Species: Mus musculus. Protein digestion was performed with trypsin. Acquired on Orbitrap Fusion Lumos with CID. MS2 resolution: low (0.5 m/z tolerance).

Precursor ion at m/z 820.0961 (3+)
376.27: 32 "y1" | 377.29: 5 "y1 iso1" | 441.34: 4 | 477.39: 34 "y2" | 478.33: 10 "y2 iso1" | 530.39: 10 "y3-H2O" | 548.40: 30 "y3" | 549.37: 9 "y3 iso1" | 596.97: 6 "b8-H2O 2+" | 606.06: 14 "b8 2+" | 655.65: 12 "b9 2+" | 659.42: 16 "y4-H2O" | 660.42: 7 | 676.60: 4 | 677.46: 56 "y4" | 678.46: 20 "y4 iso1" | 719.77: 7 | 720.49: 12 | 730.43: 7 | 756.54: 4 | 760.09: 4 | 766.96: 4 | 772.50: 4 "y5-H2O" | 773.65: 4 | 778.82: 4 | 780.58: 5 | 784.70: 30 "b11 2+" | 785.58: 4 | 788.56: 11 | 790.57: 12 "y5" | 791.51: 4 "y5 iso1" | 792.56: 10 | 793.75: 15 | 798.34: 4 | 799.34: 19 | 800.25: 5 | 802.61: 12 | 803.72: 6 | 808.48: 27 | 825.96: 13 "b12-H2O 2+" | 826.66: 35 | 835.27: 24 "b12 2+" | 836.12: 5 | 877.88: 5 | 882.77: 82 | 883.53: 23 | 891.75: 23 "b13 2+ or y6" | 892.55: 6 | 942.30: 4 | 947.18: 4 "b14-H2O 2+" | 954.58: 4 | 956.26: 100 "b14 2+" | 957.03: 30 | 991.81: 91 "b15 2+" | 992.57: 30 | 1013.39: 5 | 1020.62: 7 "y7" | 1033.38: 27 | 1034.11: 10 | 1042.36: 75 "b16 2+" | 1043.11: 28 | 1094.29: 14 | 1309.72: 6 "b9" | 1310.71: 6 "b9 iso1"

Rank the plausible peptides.
(tmt)-HVQEEQTEVEETIEATK(tmt), 99%

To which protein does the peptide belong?
Neurofilament light polypeptide (Nefl, P08551), residues 447 to 463.

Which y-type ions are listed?
y1, y2, y3, y4, y5 and y7.

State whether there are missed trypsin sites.
Count: 0.

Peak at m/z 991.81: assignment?
m/z 991.81 is identified as b15 2+, representing the first 15 residues (HVQEEQTEVEETIEA), charge 2+.